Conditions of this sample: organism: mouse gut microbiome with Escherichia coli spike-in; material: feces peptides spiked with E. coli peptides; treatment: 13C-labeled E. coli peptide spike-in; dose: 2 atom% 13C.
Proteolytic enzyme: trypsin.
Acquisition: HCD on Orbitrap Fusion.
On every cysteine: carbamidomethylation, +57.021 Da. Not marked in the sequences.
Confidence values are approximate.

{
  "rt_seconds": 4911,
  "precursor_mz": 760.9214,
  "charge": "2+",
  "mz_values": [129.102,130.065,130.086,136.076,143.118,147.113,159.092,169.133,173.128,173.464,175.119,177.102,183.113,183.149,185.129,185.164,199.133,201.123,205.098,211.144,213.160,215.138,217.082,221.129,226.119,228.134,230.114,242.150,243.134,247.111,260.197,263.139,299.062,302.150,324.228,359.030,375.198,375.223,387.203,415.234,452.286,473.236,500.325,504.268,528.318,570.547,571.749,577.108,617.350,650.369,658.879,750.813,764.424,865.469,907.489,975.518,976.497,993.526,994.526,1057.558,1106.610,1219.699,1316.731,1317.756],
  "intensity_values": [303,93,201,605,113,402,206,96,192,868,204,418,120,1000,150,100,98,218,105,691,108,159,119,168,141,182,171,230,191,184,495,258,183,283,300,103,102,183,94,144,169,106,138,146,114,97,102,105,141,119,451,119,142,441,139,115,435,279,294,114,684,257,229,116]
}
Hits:
* GFPLLQTFLEDIK (0.99)
Formula: C73H113N15O20 | Calculated monoisotopic mass: 1519.8286 Da | Mass error: -0.3 ppm | Matched intensity: 45% | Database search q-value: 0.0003 | Precursor neutral mass: 1519.828 Da
Ion assignments:
129.102 → y1-H2O
130.086 → y1-NH3
147.113 → y1
177.102 → a2
205.098 → b2
260.197 → y2
302.150 → b3
324.228 → internal PLL
375.223 → y3
415.234 → b4
452.286 → internal PLLQ
500.325 → a5
504.268 → y4
528.318 → b5
617.350 → y5
650.369 → y11-NH3^2
658.879 → y11^2
764.424 → y6
865.469 → y7
975.518 → y8-H2O
976.497 → y8-NH3
993.526 → y8
994.526 → y8 iso1
1106.610 → y9
1219.699 → y10